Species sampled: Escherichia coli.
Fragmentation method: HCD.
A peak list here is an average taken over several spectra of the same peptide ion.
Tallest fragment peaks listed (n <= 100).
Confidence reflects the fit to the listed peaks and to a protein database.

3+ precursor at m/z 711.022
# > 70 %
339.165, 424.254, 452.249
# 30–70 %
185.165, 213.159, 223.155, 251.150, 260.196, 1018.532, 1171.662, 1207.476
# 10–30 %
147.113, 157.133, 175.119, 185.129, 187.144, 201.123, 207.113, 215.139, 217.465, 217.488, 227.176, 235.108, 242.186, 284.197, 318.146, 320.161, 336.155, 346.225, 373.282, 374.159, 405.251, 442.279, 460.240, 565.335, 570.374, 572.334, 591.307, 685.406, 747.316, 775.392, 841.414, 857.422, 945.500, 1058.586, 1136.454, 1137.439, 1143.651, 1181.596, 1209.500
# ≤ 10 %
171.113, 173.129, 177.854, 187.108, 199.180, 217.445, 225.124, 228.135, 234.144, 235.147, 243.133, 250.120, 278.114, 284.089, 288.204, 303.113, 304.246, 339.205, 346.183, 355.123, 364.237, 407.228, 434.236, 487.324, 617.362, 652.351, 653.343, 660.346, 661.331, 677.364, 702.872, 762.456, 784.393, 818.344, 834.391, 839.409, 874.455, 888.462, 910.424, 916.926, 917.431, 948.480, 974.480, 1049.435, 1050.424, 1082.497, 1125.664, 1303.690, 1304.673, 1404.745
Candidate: AYTLN[Deamidated]YTC[Carbamidomethyl]PTFIDKPGIR
ID confidence: 0.99
Backbone bonds with an ion: 11 of 17
Protein's organism: Escherichia coli
Matched peaks: 1143.651 y10, 207.113 a2, 175.119 y1, 235.108 b2, 570.374 y5, 572.334 y10^2, 336.155 b3, 318.146 b3-H2O, 442.279 y4, 775.392 y13-H2O^2, 685.406 y6, 652.351 y11^2, 1404.745 y12, 288.204 y2, 1303.690 y11, 784.393 y13^2, 702.872 y12^2, 1304.673 y11 13C, 1125.664 y10-H2O